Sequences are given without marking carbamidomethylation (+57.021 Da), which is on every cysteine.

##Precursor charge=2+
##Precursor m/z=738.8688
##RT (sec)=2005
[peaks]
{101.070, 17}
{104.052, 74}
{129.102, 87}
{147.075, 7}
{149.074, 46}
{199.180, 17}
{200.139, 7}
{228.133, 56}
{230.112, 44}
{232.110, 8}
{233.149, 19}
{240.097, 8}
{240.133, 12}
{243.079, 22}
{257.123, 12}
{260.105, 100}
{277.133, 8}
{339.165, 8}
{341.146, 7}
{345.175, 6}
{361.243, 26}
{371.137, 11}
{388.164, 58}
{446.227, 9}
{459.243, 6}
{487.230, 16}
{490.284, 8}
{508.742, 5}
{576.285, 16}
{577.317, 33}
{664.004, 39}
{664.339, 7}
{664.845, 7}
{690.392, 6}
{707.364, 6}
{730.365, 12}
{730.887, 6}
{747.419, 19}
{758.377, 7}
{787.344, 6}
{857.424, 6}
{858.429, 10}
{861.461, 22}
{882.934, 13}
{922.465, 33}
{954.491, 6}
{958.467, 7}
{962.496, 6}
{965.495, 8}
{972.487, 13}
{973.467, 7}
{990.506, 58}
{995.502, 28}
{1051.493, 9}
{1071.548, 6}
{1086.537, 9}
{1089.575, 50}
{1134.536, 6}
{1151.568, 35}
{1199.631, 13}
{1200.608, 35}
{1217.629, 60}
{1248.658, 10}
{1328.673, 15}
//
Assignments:
260.11  b2
104.05  immonium M
1217.63  y11
388.16  b3
990.51  y9
228.13  int. QV
1089.58  y10
1200.61  y11-17
577.32  y5
361.24  y3
861.46  y8
243.08  b2-17
747.42  y7
233.15  y2
101.07  immonium Q
487.23  b4
1328.67  y12-17
1199.63  y11-18
972.49  y9-18
257.12  int. QQ
730.37  p-17^2
371.14  b3-17
232.11  a2
490.28  y4
973.47  y9-17
200.14  int. QV-28
664.85  y12-18^2+i
664.34  y12-18^2
345.18  int. SEK
787.34  b7
690.39  y6
Leading candidate: MQQVENGLSEKTL, 0.99
Mods: none; Precursor error: -4.0 ppm; Share of listed intensity explained: 60%; Backbone bonds with an ion: 10 of 12; From protein: Plasma serine protease inhibitor (SERPINA5, P05154); Organism: Homo sapiens; Precursor neutral mass: 1475.723 Da; Order not fixed by the main ion series: M1-Q2, T12-L13

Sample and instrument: Source organism: Homo sapiens. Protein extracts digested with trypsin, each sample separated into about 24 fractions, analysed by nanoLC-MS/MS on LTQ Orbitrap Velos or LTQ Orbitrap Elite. Peptides were fragmented with HCD.